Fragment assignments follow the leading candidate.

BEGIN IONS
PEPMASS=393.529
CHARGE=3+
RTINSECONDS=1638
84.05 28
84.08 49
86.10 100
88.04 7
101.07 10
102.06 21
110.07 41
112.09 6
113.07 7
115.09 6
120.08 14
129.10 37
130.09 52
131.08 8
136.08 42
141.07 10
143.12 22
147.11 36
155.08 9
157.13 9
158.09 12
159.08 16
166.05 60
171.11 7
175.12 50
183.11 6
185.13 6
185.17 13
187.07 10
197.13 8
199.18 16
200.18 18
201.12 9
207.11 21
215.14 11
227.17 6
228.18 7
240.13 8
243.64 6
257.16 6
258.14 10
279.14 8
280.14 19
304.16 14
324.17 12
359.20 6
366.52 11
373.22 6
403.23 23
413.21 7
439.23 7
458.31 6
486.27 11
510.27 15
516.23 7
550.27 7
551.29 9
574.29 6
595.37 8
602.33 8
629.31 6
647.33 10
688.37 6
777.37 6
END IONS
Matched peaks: 175.12 y1 +R | 304.16 y2 +E | 403.23 y3 +V | 550.27 y4 +M(+15.99) | 258.14 b2 +KE | 516.23 b4 +EE | 629.31 b5 +L | 158.09 y1-NH3 | 486.27 y4-CH4SO | 240.13 b2-H2O | 359.20 a3 | 84.05 E-H2O immonium | 84.08 K-NH3 immonium | 86.10 L/I immonium | 102.06 E immonium | 112.09 R-NH3 immonium
Interpretation: KEEELM(+15.99)VER
Assignment confidence: 99%
Modifications: oxidation on M6; Calculated monoisotopic mass: 1177.5649 Da; Explained intensity: 35%; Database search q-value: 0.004; From protein: TEP1-F (tep-1, Q7YTU0); Taxon: Caenorhabditis elegans; Measured neutral mass: 1177.565 Da

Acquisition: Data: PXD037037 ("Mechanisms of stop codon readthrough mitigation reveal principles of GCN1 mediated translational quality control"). Organisms in this study: Caenorhabditis elegans and Homo sapiens. The sample was digested using trypsin. The fragmentation method was HCD, and the measurements were made on Q Exactive HF.